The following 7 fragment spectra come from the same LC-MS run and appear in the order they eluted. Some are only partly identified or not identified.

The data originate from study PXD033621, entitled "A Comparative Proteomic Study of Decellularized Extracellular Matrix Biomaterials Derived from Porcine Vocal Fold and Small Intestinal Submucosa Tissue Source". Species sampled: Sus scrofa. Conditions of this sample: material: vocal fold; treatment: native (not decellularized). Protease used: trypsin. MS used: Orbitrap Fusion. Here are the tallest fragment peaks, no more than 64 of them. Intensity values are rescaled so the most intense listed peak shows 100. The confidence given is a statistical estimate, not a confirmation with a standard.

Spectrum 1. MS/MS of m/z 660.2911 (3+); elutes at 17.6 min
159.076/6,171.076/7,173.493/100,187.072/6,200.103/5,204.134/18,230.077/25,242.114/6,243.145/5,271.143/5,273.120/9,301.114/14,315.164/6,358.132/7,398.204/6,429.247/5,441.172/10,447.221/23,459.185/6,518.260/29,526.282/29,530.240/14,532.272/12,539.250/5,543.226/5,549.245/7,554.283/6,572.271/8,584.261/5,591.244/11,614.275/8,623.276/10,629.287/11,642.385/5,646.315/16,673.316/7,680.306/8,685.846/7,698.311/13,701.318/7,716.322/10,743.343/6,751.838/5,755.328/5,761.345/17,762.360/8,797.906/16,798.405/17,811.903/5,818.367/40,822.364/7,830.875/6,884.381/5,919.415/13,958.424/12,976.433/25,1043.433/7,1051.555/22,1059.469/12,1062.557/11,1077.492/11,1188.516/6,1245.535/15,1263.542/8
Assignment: GGDAGTTGVGETGTGDQAGGEGK
Posterior probability: 99%
Bond coverage: 14 of 22
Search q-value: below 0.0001
Peak assignments:
818.367 y9
518.260 y6
976.433 y11
230.077 b3
447.221 y5
204.134 y2
761.345 y8
646.315 y7
1245.535 y14-H2O
530.240 y12-H2O^2+
301.114 b4
919.415 y10
698.311 b9-H2O
1059.469 y12-H2O
958.424 y11-H2O
1077.492 y12
629.287 y7-NH3
623.276 y14-H2O^2+
716.322 b9
441.172 b6-H2O
273.120 a4
1263.542 y14
701.318 y16-H2O^2+
358.132 b5
187.072 int DA
159.076 int GT
459.185 b6
830.875 y19-H2O^2+
1188.516 y13-H2O
743.343 y8-H2O
315.164 y3-H2O
751.838 y17-H2O^2+
200.103 int QA
884.381 b11-H2O
755.328 b10-H2O
539.250 y12^2+

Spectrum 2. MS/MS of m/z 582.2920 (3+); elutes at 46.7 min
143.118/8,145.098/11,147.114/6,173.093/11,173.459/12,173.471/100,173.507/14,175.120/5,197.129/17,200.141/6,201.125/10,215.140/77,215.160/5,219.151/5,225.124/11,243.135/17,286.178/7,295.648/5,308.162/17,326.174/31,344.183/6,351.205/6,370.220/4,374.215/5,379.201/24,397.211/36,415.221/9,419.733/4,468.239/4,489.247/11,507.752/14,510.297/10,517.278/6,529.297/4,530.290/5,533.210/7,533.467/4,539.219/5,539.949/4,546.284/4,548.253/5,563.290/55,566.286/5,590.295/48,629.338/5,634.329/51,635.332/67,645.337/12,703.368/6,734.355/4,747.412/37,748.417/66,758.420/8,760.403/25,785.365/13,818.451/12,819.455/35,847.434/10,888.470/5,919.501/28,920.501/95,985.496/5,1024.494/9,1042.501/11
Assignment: VFSHQADLSGITDQAR
Posterior probability: 90%
Bond coverage: 8 of 15
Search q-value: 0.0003
Peak assignments:
590.295 y5
760.403 y7
785.365 b7
489.247 y4
1042.501 b10
847.434 y8
415.221 y8-H2O^2+
1024.494 b10-H2O
703.368 y6
374.215 y3
985.496 b9
175.120 y1
219.151 a2
295.648 y5^2+
Probable second peptide in the scan: EITALAPSTMK (2+), giving y1 147.114, b2 243.135, b3 344.183, y3 379.201, y5 563.290, y6 634.329, y7 747.412, y8 818.451, y9 919.501

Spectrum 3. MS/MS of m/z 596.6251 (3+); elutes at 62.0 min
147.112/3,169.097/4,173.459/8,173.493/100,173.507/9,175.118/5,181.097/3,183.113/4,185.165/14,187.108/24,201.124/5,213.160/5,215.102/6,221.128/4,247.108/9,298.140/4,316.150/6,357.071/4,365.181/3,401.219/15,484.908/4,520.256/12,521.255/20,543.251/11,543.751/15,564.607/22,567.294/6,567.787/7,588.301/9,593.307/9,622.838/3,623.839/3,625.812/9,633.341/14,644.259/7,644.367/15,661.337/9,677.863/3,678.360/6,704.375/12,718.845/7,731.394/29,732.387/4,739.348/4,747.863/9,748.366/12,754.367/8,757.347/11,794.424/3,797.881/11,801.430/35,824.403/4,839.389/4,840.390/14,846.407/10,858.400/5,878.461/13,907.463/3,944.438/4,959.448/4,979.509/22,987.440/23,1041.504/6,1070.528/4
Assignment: AGDREDITEPAIC(cm)ALR
Posterior probability: 99%
Bond coverage: 8 of 15
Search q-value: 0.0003
Peak assignments:
801.430 y7
987.440 b9
401.219 y7^2+
840.390 b8-H2O
633.341 y5
520.256 y4
704.375 y6
757.347 b7
625.812 b12-H2O^2+
644.259 b6
858.400 b8
175.118 y1
739.348 b7-H2O
959.448 a9
298.140 int EPA
Probable second peptide in the scan: DVTFSPASIEK (2+), giving y1 147.112, b2 215.102, b3 316.150, y6 644.367, y7 731.394, y8 878.461, y9 979.509

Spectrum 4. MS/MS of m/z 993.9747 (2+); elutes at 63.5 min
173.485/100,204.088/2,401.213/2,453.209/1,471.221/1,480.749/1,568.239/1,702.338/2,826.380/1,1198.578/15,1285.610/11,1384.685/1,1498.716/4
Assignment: SGGSTVNVSPPLETC(cm)VPER
Posterior probability: 90%
Bond coverage: 5 of 18
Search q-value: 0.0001
Peak assignments:
1198.578 y10
1285.610 y11
1498.716 y13
401.213 y3
702.338 b8
471.221 b6-H2O
1384.685 y12

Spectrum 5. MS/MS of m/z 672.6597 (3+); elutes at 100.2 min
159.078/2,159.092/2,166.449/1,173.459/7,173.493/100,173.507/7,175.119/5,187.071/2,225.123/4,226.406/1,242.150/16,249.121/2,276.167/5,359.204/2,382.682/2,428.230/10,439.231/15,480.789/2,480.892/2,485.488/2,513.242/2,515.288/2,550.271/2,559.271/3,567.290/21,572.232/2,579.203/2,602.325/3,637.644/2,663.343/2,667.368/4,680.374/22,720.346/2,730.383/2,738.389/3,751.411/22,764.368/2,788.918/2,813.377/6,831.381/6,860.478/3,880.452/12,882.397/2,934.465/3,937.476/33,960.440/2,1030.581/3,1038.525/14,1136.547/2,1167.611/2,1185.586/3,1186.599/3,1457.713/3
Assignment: LQWMGGGTFTGEALQYTR
Posterior probability: 99%
Bond coverage: 13 of 17
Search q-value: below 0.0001
Peak assignments:
937.476 y8
680.374 y5
751.411 y6
567.290 y4
242.150 b2
439.231 y3
1038.525 y9
880.452 y7
428.230 b3
813.377 b8-H2O
831.381 b8
276.167 y2
175.119 y1
225.123 b2-NH3
1186.599 y10 iso1
1185.586 y10
1457.713 y14
559.271 b4
960.440 b9-H2O
187.071 int GE
159.092 immonium W
159.078 int GT
663.343 y5-NH3
720.346 y14-H2O^2+

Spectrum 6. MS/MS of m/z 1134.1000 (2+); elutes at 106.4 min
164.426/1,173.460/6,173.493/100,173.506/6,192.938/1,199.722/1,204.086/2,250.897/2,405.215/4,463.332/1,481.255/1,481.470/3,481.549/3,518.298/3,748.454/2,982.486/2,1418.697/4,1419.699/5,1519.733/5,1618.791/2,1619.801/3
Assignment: EPPVLIVTPLEDQQVYVGDR
Posterior probability: 60%
Peak assignments:
1519.733 y13
1419.699 y12 iso1
405.215 b4-H2O
1418.697 y12
518.298 b5-H2O
1619.801 y14 iso1
1618.791 y14
748.454 b7

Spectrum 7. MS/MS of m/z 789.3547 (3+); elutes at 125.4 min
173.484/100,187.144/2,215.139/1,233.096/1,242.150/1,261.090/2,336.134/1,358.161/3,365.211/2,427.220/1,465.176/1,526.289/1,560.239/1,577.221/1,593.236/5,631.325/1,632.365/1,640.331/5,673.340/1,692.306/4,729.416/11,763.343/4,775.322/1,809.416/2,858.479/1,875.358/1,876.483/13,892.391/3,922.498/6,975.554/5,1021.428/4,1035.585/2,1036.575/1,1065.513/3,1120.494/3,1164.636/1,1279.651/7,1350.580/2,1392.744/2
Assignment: MEADLSQLQTEVEEAVQEC(cm)R
Posterior probability: 99%
Bond coverage: 12 of 19
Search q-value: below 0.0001
Peak assignments:
593.236 y4
1021.428 y8
763.343 y6
692.306 y5
892.391 y7
1120.494 y9
261.090 b2
1350.580 y11
233.096 y3^2+
560.239 b5
336.134 y2
465.176 y3
875.358 y7-NH3
775.322 b7